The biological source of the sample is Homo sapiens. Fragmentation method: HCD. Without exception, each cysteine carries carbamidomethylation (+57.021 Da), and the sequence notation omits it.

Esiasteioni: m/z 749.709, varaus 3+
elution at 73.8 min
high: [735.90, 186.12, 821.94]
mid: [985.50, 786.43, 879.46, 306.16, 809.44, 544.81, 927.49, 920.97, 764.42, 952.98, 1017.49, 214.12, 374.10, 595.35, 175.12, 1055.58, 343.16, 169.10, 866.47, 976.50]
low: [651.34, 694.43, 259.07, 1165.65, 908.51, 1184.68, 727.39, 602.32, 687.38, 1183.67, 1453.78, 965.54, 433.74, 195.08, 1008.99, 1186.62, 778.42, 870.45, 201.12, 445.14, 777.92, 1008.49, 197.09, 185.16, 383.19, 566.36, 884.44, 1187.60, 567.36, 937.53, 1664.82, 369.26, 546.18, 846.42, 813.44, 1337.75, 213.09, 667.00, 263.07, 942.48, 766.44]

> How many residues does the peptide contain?
It has 20 residues.

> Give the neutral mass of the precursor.
In daltons, 2246.105, from (m/z − 1.00728) × 3.

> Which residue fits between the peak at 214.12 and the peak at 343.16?
The gap comes to 129.04. The residue that fits is glutamate (E), residue mass 129.04.

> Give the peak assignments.
| m/z | ion |
|---|---|
| 175.12 | y1 +R |
| 306.16 | y2 +M |
| 544.81 | y9++ |
| 602.32 | y10++ +D |
| 687.38 | y12++ +GI |
| 735.90 | y13++ +P |
| 786.43 | y14++ +T |
| 821.94 | y15++ +A |
| 879.46 | y16++ +D |
| 952.98 | y17++ +M(ox) |
| 1017.49 | y18++ +E |
| 214.12 | b2 +NV |
| 343.16 | b3 +E |
| 1186.62 | y10-NH3 |
| 1453.78 | y13-NH3 |
| 727.39 | y13-NH3++ |
| 777.92 | y14-NH3++ |
| 813.44 | y15-NH3++ |
| 870.45 | y16-H2O++ |
| 920.97 | y17-CH4SO++ |
| 985.50 | y18-CH4SO++ |
| 1008.49 | y18-H2O++ |
| 1008.99 | y18-NH3++ |
| 197.09 | b2-NH3 |
| 186.12 | a2 |
| 263.07 | int. M(ox)D |
| 369.26 | int. RVL |
| 383.19 | int. PGID |
| 778.42 | y14-NH3++ 13C |

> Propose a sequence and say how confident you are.
NVEM(ox)DATPGIDLTRVLAEMR
Est. probability: 99%
Lower-ranked matches: none close

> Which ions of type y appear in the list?
y1, y2, y9, y10, y12, y13, y14, y15, y16, y17 and y18.

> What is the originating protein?
Keratin, type I cytoskeletal 13 (KRT13, P13646), residues 259 to 278.

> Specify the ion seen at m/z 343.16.
What appears at m/z 343.16 is b3, namely the first 3 residues (NVE), charge 1+.

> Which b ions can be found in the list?
b2 and b3.